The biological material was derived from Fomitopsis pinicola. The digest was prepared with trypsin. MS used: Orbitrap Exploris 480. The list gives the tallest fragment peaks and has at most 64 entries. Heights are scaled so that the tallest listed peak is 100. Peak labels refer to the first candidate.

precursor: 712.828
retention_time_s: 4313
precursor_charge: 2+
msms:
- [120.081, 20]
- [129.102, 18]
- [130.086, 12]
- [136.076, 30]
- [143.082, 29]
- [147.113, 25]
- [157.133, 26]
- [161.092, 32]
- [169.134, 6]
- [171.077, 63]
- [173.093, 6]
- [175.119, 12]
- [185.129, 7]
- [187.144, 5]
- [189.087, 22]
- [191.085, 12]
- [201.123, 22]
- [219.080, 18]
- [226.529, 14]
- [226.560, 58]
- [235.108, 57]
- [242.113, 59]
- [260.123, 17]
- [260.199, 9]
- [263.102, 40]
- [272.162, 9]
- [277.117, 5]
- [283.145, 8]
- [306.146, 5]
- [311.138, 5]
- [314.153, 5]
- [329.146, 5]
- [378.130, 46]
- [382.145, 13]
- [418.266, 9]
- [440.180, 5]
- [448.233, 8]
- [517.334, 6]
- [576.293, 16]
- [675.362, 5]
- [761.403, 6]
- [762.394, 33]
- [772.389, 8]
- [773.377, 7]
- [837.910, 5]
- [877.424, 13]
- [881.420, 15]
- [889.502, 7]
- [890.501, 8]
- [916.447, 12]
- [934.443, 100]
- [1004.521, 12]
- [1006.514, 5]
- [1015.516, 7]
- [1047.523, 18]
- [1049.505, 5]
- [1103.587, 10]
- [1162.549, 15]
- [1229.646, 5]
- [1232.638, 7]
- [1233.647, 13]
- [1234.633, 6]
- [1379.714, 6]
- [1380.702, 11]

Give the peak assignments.
175.12	y1 +R
448.23	y3 +C[Carbamidomethyl]L
576.29	y4 +Q
675.36	y5 +V
762.39	y6 +S
877.42	y7 +D
934.44	y8 +G
1047.52	y9 +I
1162.55	y10 +D
263.10	b2 +DF
378.13	b3 +D
235.11	a2
120.08	imm(F)

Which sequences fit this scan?
DFDIGDSVQC[Carbamidomethyl]LR, 0.99
Likely also present: STAISMYFEVDKEDVSAIK, 3+, precursor 711.69. Ions: y1 147.11, b2 189.09, b3 260.12, y2 260.20, y4 418.27, y5 517.33, y7 761.40, y8 889.50, y9 1004.52, y11 1232.64, y12 1379.71